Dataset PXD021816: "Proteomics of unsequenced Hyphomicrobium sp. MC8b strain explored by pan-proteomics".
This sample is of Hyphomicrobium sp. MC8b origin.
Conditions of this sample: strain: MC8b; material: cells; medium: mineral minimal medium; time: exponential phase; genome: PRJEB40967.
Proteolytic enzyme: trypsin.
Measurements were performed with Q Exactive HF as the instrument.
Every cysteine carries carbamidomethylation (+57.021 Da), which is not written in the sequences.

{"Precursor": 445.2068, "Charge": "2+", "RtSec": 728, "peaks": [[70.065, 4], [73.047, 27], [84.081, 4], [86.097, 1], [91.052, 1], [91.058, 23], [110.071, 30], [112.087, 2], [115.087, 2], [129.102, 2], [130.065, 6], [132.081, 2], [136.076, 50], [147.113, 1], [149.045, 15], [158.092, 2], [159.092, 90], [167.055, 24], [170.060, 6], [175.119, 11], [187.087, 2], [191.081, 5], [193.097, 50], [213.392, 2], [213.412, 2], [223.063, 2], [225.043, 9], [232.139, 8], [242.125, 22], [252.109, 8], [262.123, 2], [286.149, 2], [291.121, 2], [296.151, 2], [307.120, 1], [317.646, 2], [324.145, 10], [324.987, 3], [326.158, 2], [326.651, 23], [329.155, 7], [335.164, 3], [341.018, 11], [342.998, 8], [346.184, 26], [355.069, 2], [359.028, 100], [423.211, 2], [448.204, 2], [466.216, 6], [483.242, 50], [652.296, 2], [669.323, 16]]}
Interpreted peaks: y1 175.119, y2 232.139, y3 346.184, y4 483.242, y4++ 242.125, y5 669.323, y5++ 335.164, y1-NH3 158.092, y3-NH3 329.155, y4-NH3 466.216, y5-NH3 652.296, y5-NH3++ 326.651, a2 193.097, int HN 252.109, int WH-CO 296.151, int WH 324.145, Imm-H 110.071, Imm-R-NH3 112.087, Imm-Y 136.076, Imm-W 159.092
Rank 1: GYWHNGR, probability 98%
Molecular formula: C40H52N14O10
Bond coverage: 5 of 6
Precursor neutral mass: 888.399 Da
Order not shown by the fragments: G1-Y2